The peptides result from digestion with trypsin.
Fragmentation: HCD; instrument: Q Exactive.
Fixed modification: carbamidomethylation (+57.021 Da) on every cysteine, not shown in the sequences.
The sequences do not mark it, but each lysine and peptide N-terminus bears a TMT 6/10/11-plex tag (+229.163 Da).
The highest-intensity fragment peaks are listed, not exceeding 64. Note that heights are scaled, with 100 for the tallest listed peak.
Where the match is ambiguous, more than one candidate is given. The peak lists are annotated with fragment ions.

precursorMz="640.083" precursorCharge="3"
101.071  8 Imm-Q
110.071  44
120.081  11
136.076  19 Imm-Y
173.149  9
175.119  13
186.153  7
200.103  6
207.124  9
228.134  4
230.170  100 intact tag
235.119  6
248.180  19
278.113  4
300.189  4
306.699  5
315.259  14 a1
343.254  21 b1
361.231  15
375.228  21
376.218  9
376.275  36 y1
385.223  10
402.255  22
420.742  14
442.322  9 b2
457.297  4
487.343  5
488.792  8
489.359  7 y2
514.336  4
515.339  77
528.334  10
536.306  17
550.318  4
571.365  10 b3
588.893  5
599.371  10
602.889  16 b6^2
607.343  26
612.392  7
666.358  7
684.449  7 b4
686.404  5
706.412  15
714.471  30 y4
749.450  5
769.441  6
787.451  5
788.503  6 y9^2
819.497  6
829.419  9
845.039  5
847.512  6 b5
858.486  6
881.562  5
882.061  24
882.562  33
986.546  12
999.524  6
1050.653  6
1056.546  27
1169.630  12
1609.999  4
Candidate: LVELYKPQLK - 99%
Chemical formula: C83[13C]12H159N16[15N]3O21
Calculated mass: 1917.2272 Da
Cleavages seen: 8 of 9
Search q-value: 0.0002
Precursor neutral mass: 1917.227 Da
Stretches of unproven order: P7-Q8
Apparently also in the isolation window: QVAASTAQLLVACK [z=3] - b2 457.297, b3 528.334, y2 536.306, b4 599.371, y3 607.343, b5 686.404, y4 706.412, b6 787.451, y5 819.497, b7 858.486, b8 986.546